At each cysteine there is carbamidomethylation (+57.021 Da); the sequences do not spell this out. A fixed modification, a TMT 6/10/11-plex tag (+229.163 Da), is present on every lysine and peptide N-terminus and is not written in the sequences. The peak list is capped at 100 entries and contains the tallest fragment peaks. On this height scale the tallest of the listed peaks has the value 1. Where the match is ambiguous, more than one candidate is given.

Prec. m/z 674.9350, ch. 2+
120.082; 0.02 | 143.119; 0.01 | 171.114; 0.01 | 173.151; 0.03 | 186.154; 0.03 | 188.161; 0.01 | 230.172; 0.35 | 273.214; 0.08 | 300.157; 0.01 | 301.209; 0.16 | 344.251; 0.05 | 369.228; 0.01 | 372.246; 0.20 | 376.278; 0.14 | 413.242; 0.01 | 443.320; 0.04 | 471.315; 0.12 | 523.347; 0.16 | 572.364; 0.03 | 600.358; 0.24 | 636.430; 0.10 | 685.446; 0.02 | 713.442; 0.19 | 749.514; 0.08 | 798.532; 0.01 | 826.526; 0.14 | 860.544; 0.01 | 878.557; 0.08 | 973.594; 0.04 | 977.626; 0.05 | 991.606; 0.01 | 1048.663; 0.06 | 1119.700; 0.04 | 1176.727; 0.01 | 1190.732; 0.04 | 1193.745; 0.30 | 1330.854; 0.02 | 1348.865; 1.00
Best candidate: AAVELLFK (firm)
Modifications: only the fixed ones; Precursor error: +1.7 ppm; Source protein: Large ribosomal subunit protein uL23 (rplW, Q0K621); Position in protein: 49-56; Species: Cupriavidus necator; Residues whose order the peaks leave open: none
Peak assignments: prec 1348.865 | cleaved tag 230.172 | b4 600.358 | b2 372.246 | b5 713.442 | b1 301.209 | y2 523.347 | y1 376.278 | b6 826.526 | b3 471.315 | y3 636.430 | a1 273.214 | y5 878.557 | y4 749.514 | y7 1048.663 | y6 977.626 | a2 344.251 | a3 443.320 | b7 973.594 | a4 572.364 | a5 685.446 | imm F 120.082 | internal AVE 300.157 | a6 798.532 | internal AV-CO 143.119 | y5-H2O 860.544 | internal AV 171.114 | internal AVEL 413.242

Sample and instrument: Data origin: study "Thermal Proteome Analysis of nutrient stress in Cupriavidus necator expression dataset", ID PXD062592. Sample organism: Cupriavidus necator H16. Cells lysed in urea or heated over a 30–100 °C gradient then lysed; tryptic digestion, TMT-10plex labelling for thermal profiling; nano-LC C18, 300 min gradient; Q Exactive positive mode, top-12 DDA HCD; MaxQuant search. The sample: strain: H16; material: cells. The protein sample was treated with trypsin for digestion. The spectra were recorded on Q Exactive. The peak lists were processed by MaxQuant, which moves fragments of known charge to their 1+ m/z.